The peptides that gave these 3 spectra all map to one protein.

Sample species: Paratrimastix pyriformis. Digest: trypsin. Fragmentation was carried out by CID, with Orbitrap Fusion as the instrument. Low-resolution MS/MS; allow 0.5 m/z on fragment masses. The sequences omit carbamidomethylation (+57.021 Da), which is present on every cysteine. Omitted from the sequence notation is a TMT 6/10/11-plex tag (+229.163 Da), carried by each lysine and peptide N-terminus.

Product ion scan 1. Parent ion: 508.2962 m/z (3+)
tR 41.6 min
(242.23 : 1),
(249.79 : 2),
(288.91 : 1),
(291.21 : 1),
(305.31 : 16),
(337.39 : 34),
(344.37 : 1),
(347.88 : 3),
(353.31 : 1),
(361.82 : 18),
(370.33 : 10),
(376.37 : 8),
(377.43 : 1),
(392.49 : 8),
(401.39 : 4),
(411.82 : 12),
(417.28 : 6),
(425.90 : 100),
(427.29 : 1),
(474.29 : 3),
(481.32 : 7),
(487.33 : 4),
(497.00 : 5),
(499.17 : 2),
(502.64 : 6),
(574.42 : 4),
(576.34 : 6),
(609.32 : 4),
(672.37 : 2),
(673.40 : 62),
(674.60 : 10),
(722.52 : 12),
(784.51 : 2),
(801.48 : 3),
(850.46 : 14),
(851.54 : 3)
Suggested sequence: NHQLQPAEK
Assignment confidence: very high
Annotated peaks: 305.31 [b_3++], 337.39 [y_4++], 361.82 [b_4++], 376.37 [y_1], 377.43 [y_1 isotope], 392.49 [y_5-H2O++], 401.39 [y_5++], 425.90 [b_5++], 474.29 [b_6++], 481.32 [b_2], 487.33 [y_2-H2O], 574.42 [b_8++], 576.34 [y_3], 609.32 [b_3], 673.40 [y_4], 674.60 [y_4 isotope], 722.52 [b_4], 784.51 [y_5-NH3], 801.48 [y_5], 850.46 [b_5], 851.54 [b_5 isotope]

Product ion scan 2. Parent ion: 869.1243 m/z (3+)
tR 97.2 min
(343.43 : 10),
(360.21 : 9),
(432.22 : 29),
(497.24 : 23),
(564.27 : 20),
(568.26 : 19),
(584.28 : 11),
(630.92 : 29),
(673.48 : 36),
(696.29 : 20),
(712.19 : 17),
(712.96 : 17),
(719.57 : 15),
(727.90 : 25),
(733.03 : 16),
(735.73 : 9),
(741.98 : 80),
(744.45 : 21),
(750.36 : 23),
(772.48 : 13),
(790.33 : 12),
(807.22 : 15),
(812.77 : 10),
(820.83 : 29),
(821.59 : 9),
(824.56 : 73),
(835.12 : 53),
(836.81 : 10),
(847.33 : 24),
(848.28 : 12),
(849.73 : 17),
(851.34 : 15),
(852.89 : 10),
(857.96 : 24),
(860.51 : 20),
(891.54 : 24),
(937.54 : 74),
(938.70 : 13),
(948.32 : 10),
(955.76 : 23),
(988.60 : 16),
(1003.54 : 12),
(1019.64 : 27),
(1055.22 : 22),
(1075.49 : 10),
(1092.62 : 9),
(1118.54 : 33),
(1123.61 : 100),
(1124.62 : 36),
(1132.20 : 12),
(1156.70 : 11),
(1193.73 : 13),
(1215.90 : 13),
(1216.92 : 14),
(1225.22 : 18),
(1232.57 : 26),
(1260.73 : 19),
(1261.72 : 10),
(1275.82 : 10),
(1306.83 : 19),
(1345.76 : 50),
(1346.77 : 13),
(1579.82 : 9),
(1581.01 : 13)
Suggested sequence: LIQQYQDNLHWIQQAHANR
Assignment confidence: very high
Annotated peaks: 343.43 [b_1], 360.21 [y_3], 497.24 [y_4], 568.26 [y_5], 584.28 [b_3], 630.92 [y_10++], 673.48 [b_9++], 696.29 [y_6], 733.03 [b_10-H2O++], 741.98 [b_10++], 744.45 [y_12++], 824.56 [y_7], 835.12 [b_11++], 891.54 [b_12++], 937.54 [y_8], 938.70 [y_8 isotope], 955.76 [b_13++], 1003.54 [b_6], 1019.64 [b_14++], 1055.22 [b_15++], 1075.49 [y_17++], 1118.54 [b_7], 1123.61 [y_9 or b_16++], 1132.20 [y_18++], 1232.57 [b_8], 1260.73 [y_10], 1261.72 [y_10 isotope], 1345.76 [b_9], 1346.77 [b_9 isotope]

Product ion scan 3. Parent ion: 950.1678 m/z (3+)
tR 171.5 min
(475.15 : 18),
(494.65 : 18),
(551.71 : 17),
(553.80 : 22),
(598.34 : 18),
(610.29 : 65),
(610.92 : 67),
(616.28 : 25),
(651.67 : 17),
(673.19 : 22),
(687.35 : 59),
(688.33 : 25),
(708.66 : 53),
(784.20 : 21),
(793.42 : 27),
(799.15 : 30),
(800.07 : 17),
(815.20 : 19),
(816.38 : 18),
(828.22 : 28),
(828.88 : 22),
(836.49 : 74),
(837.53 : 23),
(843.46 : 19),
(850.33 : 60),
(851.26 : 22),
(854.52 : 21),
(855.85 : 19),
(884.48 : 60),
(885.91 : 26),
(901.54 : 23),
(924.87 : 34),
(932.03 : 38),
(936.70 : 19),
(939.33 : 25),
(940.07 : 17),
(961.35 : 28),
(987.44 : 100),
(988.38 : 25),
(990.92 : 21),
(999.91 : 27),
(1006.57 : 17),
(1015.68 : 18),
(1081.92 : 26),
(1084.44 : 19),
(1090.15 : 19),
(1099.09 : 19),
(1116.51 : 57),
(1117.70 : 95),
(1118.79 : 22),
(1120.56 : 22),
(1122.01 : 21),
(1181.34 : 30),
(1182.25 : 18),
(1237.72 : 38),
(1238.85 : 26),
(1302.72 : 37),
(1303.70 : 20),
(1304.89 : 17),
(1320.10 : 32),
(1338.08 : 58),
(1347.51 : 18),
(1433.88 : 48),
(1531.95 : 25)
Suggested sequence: SLSVGYLGNVVDLWEHYAQLAER
Assignment confidence: very high
Annotated peaks: 598.34 [b_4-H2O or y_5-H2O], 616.28 [y_5], 687.35 [y_6], 688.33 [y_6 isotope], 708.66 [y_11++ or b_12-H2O++], 836.49 [b_6], 837.53 [b_6 isotope], 850.33 [y_7], 851.26 [y_7 isotope], 987.44 [y_8], 988.38 [y_8 isotope], 999.91 [b_16++], 1006.57 [b_8], 1116.51 [y_9], 1120.56 [b_9], 1181.34 [b_19++], 1237.72 [b_20++], 1302.72 [y_10], 1303.70 [y_10 isotope], 1338.08 [b_22++], 1433.88 [b_12]

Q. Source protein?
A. urocanate hydratase (PAPYR_5116, A0ABQ8UQS3).

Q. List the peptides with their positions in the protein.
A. NHQLQPAEK (39-47), SLSVGYLGNVVDLWEHYAQLAER (308-330), LIQQYQDNLHWIQQAHANR (489-507).

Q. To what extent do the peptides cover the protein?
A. Coverage: 51 of 679 residues, 8%.